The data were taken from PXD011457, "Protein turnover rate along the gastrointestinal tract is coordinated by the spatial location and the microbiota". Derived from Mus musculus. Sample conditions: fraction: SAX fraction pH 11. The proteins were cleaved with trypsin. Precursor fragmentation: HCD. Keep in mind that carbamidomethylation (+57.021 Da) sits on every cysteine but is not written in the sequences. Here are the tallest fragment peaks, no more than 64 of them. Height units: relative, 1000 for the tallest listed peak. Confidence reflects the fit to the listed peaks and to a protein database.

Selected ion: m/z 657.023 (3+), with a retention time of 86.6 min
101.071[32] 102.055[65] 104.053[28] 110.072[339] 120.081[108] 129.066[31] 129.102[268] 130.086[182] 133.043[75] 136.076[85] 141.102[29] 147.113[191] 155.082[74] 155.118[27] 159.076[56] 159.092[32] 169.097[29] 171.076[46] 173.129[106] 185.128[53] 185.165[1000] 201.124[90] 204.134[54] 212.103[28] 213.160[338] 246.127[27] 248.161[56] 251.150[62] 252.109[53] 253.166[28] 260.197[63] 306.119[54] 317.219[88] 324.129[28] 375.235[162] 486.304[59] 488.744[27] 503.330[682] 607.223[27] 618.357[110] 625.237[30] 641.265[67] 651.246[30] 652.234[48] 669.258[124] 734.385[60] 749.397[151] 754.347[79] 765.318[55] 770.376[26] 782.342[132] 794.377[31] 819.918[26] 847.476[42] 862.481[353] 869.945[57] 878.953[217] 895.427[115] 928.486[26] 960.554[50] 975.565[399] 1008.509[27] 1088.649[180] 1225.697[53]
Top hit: IVTGGSDNHLILMDLRSK
Probability: 99%
Mods: none; Molecular formula: C84H145N25O27S; Explained intensity: 69%; Protein: Serine hydroxymethyltransferase, cytosolic (Shmt1, P50431); Location: 343-360; Species: Mus musculus; Precursor neutral mass: 1968.047 Da
Marked peaks:
* 104.053 = imm. M
* 110.072 = imm. H
* 129.102 = y1-H2O
* 130.086 = y1-NH3
* 147.113 = y1
* 159.076 = internal-TG
* 173.129 = internal-VT-CO
* 185.165 = a2
* 201.124 = internal-VT
* 213.160 = b2
* 251.150 = internal-HL
* 252.109 = internal-NH
* 486.304 = y4-NH3
* 488.744 = b10-H2O++
* 503.330 = y4
* 618.357 = y5
* 749.397 = y6
* 819.918 = y15-NH3++
* 862.481 = y7
* 869.945 = y16-H2O++
* 878.953 = y16++
* 928.486 = y17++
* 975.565 = y8
* 1088.649 = y9
* 1225.697 = y10